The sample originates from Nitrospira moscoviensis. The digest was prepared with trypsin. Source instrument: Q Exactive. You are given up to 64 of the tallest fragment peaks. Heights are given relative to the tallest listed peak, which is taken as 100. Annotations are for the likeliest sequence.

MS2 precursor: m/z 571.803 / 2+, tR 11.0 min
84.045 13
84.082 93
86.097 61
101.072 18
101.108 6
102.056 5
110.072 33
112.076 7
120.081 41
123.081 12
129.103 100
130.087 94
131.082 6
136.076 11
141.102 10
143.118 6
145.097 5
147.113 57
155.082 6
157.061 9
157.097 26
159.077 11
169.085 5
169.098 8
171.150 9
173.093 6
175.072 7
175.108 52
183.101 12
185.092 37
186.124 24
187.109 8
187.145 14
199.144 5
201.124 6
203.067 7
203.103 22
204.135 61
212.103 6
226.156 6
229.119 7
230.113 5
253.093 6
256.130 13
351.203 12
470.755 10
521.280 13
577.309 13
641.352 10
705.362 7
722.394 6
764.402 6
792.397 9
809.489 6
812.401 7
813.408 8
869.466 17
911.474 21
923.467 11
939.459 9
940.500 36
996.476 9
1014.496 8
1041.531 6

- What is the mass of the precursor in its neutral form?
  It is 1141.591 Da, since (m/z − 1.00728) × 2 gives that value.

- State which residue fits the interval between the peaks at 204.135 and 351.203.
  Delta = 147.068; match: phenylalanine (F) (residue mass 147.068).

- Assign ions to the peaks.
  84.05 immonium Q-NH3
84.08 immonium K-NH3
101.07 immonium Q
101.11 immonium K
120.08 immonium F
129.10 y1-H2O
130.09 y1-NH3
145.10 int. TA-CO
147.11 y1
155.08 int. TA-H2O
173.09 int. TA
175.11 a2
185.09 b2-H2O
186.12 y2-H2O
187.11 y2-NH3
203.10 b2
204.14 y2
256.13 b3-H2O
351.20 y3
470.76 y8++
521.28 y9++
577.31 b5
705.36 b6
722.39 y6
764.40 a7
792.40 b7
869.47 y7
911.47 a8
923.47 y8-NH3
939.46 b8
940.50 y8
996.48 b9
1041.53 y9

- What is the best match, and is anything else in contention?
  TTAFRQSFGK (prob. 0.99)

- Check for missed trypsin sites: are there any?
  1, on the C-terminal side of R5.

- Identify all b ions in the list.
  b2, b5, b6, b7, b8 and b9.

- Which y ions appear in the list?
  y1, y2, y3, y6, y7, y8 and y9.

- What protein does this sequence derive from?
  CDP-diacylglycerol--serine O-phosphatidyltransferase (pssA, A0A0K2G9L6), residues 3 to 12.